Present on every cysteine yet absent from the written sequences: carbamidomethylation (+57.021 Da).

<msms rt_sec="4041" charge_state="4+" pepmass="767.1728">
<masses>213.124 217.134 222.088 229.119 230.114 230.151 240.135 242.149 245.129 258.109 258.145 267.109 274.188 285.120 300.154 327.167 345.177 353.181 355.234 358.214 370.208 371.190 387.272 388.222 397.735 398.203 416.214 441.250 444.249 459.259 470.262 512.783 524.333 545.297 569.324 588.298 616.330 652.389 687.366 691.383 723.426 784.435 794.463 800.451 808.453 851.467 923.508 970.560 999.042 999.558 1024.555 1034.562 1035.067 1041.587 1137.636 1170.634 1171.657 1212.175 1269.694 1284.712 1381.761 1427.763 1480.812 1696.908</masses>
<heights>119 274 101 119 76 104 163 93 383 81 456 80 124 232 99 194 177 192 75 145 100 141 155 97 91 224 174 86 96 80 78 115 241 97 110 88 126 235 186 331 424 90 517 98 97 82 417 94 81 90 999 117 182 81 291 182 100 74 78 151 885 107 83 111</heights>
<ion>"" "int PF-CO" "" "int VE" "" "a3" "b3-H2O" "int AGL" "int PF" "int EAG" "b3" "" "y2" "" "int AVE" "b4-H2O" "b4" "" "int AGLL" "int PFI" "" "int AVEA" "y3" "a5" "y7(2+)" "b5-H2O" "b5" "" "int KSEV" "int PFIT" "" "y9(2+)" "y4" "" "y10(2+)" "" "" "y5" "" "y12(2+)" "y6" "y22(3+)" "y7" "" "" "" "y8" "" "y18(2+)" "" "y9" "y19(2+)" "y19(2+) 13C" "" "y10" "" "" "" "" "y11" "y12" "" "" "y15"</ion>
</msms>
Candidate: SGLSAVEAGLLAATKSEVPFITEAAQHLVR (99%)
PTMs: none
Molecular formula: C136H225N37O43
Mass error: +2.1 ppm
Cleavages seen: 18 of 29
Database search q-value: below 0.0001
Measured neutral mass: 3064.662 Da

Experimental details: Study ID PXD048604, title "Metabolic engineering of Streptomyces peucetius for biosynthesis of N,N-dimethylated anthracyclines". Source species: Streptomyces peucetius subsp. caesius. The digesting enzyme was trypsin. Mass spectrometer Q Exactive HF, fragmentation HCD.